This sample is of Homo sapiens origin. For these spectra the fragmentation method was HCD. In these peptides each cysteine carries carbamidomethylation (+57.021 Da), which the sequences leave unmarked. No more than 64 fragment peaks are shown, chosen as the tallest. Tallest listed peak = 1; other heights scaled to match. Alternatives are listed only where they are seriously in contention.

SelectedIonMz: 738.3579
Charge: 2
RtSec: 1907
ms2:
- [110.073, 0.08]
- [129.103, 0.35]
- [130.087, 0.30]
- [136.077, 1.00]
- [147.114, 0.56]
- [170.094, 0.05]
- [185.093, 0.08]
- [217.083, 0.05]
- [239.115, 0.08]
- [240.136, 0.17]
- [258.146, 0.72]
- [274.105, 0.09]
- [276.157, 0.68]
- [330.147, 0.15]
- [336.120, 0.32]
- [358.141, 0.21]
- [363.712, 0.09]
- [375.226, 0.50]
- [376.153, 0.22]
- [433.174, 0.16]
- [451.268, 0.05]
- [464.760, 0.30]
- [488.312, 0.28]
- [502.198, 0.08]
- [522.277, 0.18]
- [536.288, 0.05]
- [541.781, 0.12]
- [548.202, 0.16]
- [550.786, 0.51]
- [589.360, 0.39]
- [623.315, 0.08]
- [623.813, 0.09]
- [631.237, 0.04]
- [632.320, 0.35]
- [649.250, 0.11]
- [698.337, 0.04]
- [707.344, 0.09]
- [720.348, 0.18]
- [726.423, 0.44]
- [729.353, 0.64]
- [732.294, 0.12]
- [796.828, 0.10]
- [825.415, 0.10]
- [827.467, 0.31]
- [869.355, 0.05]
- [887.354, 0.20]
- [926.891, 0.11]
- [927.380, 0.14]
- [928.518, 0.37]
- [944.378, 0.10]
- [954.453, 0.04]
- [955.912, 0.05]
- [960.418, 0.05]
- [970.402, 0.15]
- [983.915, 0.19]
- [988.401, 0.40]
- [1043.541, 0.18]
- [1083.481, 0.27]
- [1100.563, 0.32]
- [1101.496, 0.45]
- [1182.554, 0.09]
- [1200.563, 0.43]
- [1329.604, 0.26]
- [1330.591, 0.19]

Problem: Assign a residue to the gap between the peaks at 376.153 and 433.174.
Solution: The two peaks differ by 57.021; this matches glycine (G), residue mass 57.021.

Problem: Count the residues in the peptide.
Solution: A total of 13 residues.

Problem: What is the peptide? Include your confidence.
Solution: (-17.03)-QTYGDTTHTLVEK
How sure: 99%

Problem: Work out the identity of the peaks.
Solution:
110.073,imm. H
129.103,y1-H2O
130.087,y1-NH3
136.077,imm. Y
147.114,y1
185.093,a2
217.083,int(DT)
239.115,int(TH)
258.146,y2-H2O
274.105,int(GDT)
276.157,y2
336.120,int(YGD)
358.141,b3-H2O
363.712,y6++
375.226,y3
376.153,b3
433.174,b4
451.268,int(HTLV)
464.760,y8++
488.312,y4
522.277,y9++
541.781,y10-H2O++
548.202,b5
550.786,y10++
589.360,y5
623.315,y11-H2O++
623.813,y11-NH3++
631.237,b6-H2O
632.320,y11++
649.250,b6
726.423,y6
729.353,p-H2O++
732.294,b7-H2O
827.467,y7
869.355,b8-H2O
887.354,b8
928.518,y8
960.418,a9
970.402,b9-H2O
988.401,b9
1043.541,y9
1083.481,b10-H2O
1100.563,y10
1101.496,b10
1182.554,b11-H2O
1200.563,b11
1329.604,b12

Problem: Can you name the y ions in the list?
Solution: y1, y2, y3, y4, y5, y6, y7, y8, y9, y10 and y11.

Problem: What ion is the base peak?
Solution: Assignment for m/z 136.077: imm. Y, i.e. the immonium ion of tyrosine.

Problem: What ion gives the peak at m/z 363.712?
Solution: mz=363.712; ion=y6++; description=the last 6 residues (HTLVEK), charge 2+